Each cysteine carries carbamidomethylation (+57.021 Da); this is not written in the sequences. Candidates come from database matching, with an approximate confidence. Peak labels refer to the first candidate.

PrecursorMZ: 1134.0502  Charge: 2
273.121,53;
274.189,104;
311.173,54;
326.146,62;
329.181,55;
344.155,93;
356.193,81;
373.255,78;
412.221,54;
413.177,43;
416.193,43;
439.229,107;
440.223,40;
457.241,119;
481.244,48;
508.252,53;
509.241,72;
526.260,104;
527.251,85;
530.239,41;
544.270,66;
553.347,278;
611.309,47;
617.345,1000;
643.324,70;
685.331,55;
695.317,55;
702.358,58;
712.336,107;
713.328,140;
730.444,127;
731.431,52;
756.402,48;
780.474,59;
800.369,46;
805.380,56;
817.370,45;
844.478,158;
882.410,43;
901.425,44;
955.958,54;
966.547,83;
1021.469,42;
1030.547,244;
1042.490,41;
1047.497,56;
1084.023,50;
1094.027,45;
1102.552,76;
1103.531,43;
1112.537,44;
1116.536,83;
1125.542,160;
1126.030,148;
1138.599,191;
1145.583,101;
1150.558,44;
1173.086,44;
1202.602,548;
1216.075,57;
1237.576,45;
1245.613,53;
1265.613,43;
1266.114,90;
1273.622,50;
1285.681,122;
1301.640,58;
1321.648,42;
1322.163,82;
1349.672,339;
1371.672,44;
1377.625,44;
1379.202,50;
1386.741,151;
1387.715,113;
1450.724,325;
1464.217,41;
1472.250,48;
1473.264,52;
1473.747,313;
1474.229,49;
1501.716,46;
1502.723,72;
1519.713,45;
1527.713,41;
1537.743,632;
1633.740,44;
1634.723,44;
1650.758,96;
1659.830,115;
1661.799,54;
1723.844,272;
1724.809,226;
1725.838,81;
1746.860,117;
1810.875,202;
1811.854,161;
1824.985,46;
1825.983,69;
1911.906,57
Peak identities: int. GNT at 273.121, y2 at 274.189, int. AGNT at 344.155, b4 at 356.193, y3 at 373.255, b5-18 at 439.229, b5 at 457.241, b6-18 at 526.260, b6-17 at 527.251, b6 at 544.270, y5-64 at 553.347, y5 at 617.345, b7-18 at 712.336, b7-17 at 713.328, y7-64 at 780.474, b8-17 at 800.369, b8 at 817.370, y7 at 844.478, y8-64 at 966.547, y8 at 1030.547, b10-18 at 1047.497, p-17^2 at 1125.542, y10-64 at 1138.599, y9 at 1145.583, y10 at 1202.602, y11 at 1349.672, y12 at 1450.724, y13-64 at 1473.747, y13-18 at 1519.713, y13 at 1537.743, b15-17 at 1633.740, b15 at 1650.758, y14-64 at 1659.830, y14 at 1723.844, y15-64 at 1746.860, y15 at 1810.875, y16 at 1911.906
Candidate: LAGNTSWSTFGDWNLPM(+15.99)VVR 99%
Calculated mass: 2266.0841 Da; Error: +0.8 ppm; Bond coverage: 13 of 19; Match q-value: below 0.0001

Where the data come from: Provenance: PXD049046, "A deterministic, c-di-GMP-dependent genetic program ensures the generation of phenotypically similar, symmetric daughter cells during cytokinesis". The sample was taken from Myxococcus xanthus. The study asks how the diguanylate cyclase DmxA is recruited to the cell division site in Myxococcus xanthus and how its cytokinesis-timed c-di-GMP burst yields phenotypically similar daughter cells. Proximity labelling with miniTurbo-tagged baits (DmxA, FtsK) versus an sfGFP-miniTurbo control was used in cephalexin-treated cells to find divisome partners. Recorded for this sample: material: cells; treatment: biotin 100 µM and cephalexin 35 µg/ml; time: 4 h; medium: 1% CTT liquid medium; extract: streptavidin enrichment of biotinylated proteins, on-bead tryptic digest. The protein sample was treated with trypsin for digestion. Mass spectrometer Orbitrap Exploris 480, fragmentation HCD.